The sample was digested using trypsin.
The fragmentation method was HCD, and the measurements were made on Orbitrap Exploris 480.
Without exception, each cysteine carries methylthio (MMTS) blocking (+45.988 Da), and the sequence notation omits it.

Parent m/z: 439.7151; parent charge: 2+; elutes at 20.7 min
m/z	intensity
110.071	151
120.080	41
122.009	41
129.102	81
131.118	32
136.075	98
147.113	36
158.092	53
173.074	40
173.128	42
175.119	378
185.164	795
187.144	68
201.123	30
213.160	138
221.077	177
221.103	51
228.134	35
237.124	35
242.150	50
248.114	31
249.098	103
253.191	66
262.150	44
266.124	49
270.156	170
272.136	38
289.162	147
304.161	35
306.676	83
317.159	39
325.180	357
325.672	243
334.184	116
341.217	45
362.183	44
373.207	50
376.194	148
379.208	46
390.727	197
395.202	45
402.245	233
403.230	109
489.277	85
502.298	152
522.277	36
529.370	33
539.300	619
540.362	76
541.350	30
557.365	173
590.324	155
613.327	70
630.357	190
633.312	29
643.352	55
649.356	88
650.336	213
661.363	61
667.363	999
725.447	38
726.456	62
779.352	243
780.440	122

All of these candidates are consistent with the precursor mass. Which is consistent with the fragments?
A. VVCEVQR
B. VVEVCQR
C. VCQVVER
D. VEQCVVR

C fits best.

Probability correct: 99%
Peaks accounted for: 175.12 -> y1; 779.35 -> y6; 630.36 -> y5; 221.08 -> a2; 502.30 -> y4; 403.23 -> y3; 306.68 -> y5-18^2+; 613.33 -> y5-17; 158.09 -> y1-17; 304.16 -> y2